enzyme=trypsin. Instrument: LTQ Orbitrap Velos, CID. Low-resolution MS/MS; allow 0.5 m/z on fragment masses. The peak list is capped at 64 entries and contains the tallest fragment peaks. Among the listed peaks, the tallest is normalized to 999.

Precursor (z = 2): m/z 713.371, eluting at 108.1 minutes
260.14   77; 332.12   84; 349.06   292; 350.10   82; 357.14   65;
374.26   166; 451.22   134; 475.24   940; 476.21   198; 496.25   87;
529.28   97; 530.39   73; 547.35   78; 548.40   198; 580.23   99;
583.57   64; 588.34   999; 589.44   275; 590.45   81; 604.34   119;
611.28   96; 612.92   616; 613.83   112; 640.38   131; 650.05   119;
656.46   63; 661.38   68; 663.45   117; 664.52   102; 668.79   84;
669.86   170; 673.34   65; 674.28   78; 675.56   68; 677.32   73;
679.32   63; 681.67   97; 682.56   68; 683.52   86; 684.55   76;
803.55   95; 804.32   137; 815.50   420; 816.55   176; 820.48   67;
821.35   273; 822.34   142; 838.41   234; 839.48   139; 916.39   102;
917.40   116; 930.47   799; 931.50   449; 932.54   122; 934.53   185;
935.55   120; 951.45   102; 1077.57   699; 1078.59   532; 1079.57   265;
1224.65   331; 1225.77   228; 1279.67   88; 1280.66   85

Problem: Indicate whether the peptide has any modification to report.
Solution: No.

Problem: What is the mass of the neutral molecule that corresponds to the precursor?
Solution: Result 1424.727 Da; calc: (m/z − 1.00728) × 2.

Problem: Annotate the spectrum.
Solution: 260.14 (y2 +LK), 374.26 (y3 +N), 475.24 (y4 +T), 588.34 (y5 +L), 815.50 (y7 +NI), 930.47 (y8 +D), 1077.57 (y9 +F), 1224.65 (y10 +F), 612.92 (y10^2), 669.86 (y11^2 +N), 349.06 (b3 +SNF), 496.25 (b4 +F), 611.28 (b5 +D), 838.41 (b7 +NI), 951.45 (b8 +L), 1279.67 (b11 +TNL), 357.14 (y3-17), 332.12 (b3-17), 820.48 (b7-18), 821.35 (b7-17), 350.10 (b3 M+1), 476.21 (y4 M+1), 589.44 (y5 M+1), 816.55 (y7 M+1), 822.34 (b7-17 M+1), 839.48 (b7 M+1), 931.50 (y8 M+1), 1078.59 (y9 M+1), 1225.77 (y10 M+1), 1280.66 (b11 M+1)

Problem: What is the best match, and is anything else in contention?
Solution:
1. SNFFDNILTNLK [99%]

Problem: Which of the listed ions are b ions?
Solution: b3, b4, b5, b7, b8 and b11.